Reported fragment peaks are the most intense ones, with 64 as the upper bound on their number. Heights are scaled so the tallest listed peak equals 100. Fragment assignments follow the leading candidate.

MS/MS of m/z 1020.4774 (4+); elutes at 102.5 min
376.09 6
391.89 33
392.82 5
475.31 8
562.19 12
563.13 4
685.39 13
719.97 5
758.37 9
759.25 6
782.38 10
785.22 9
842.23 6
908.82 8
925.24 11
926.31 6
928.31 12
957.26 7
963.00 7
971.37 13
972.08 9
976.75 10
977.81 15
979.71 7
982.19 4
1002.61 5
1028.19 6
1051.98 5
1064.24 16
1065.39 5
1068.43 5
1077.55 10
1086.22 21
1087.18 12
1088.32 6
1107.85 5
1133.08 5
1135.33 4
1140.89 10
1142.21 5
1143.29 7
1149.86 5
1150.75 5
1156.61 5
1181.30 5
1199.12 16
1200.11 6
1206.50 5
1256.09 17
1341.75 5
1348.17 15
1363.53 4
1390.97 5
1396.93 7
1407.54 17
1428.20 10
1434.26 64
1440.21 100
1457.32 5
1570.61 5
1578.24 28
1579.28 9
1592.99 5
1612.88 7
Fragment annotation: {"376.09": "y1+", "562.19": "y3+", "563.13": "y3+ isotope", "758.37": "y5+", "785.22": "b13++", "925.24": "y6+", "926.31": "y6+ isotope", "928.31": "y13++ or y14-H3PO4++", "957.26": "b7+", "971.37": "y15-H3PO4++", "976.75": "y14++", "1064.24": "b18++", "1077.55": "y16++", "1086.22": "b8+", "1087.18": "b8+ isotope", "1143.29": "b9+", "1149.86": "y18-H3PO4++", "1199.12": "y18++", "1206.50": "y19-H3PO4++"}
Suggested sequence: (tmt)-VEEDGPTEGPTDILDQNSPQC(cam)EDREIS(ph)PVGEK(tmt) (98%)
Elemental formula: C161[13C]8H271N42[15N]2O68PS | Precursor mass error: +0.9 ppm | Intensity explained: 27% | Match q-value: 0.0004 | Taxon: Mus musculus | Measured neutral mass: 4077.880 Da | Residues whose order the peaks leave open: V1-T7, P10-I13, D15-Q16, N17-S18, P19-I26, P28-V29, G30-E31

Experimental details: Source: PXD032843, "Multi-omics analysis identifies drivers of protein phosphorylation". The specimen is from Mus musculus. Sample details: strain: Collaborative Cross strains (mixed in multiplex); material: liver; treatment: fasted 6 hours; extract: Fe-NTA phosphopeptide enrichment; multiplexed samples: male and female mice of 58 Collaborative Cross strains plus pooled reference. The proteins had been digested by trypsin. These are CID spectra. MS2 resolution: low (0.5 m/z tolerance).